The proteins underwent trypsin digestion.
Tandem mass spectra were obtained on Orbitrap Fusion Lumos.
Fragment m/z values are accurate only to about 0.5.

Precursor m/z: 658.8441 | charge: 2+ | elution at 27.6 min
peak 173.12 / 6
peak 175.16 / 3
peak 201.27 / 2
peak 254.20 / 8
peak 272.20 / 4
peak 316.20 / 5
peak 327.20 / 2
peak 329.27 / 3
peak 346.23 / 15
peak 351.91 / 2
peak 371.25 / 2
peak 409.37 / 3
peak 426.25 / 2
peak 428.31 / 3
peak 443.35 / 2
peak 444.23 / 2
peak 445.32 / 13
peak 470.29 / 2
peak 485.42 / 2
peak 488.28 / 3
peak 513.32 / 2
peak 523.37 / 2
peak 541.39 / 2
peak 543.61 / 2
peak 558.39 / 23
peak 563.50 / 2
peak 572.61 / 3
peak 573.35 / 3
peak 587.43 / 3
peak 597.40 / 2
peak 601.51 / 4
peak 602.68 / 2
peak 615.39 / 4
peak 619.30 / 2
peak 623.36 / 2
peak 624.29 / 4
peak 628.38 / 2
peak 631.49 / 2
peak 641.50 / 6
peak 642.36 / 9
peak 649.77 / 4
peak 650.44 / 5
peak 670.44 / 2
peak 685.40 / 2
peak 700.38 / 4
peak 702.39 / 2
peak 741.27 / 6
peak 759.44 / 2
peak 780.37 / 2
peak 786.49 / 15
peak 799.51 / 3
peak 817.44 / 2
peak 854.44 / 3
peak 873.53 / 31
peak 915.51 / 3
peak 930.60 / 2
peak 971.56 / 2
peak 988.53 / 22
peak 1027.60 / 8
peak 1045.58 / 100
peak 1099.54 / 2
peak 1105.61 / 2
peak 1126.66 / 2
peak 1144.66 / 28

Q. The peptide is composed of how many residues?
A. Number of residues: 13.

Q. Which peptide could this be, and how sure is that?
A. ATVGDSEVLVGNR, very strong

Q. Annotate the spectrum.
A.
175.16,y1
346.23,y3
445.32,y4
558.39,y5
786.49,y7
873.53,y8
988.53,y9
1045.58,y10
523.37,y10++
1144.66,y11
173.12,b2
444.23,b5
759.44,b8
1027.60,y10-H2O
1126.66,y11-H2O
254.20,b3-H2O
426.25,b5-H2O
513.32,b6-H2O
642.36,b7-H2O
854.44,b9-H2O